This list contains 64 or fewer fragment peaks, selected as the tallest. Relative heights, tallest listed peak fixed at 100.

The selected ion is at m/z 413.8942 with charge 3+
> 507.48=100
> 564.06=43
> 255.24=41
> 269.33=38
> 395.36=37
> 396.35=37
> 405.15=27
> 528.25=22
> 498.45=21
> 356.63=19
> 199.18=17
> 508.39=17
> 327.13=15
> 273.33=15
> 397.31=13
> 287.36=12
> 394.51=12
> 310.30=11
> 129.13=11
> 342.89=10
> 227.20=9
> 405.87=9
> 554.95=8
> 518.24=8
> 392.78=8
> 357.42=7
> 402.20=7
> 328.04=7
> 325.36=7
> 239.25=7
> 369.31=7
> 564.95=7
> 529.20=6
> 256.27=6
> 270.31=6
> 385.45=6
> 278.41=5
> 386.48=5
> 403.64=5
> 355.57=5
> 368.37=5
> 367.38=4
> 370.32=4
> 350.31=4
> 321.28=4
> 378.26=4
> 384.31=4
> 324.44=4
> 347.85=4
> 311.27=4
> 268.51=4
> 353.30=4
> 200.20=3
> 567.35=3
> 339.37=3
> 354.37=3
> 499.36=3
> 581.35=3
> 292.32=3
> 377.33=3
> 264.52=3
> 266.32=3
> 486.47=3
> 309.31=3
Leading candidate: LIKDLESM[+15.9949]FK
Reliability: probable
PTMs: oxidation on M8
Explained intensity: 34%
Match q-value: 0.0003
Organism: Homo sapiens
Precursor neutral mass: 1238.661 Da
Order not fixed by the main ion series: K3-E6, S7-K10
Assignments: y4 at 528.25 | y8^2 at 507.48 | y9^2 +I at 564.06 | b2 +LI at 227.20 | b6^2 at 356.63 | y1-H2O at 129.13 | y9-H2O^2 at 554.95 | a2 at 199.18 | a3 at 327.13 | y4 isotope at 529.20

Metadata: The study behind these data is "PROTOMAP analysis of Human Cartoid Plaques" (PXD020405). Sample organism: Homo sapiens. Conditions of this sample: material: carotid atherosclerotic plaque tissue; clinical group: carotid atherosclerosis; method: SDS-PAGE in-gel tryptic digest, label-free LC-MS/MS; fraction: gel band 17. The enzyme used for digestion was trypsin. Fragmentation mode: CID. Low-resolution MS/MS; allow 0.5 m/z on fragment masses.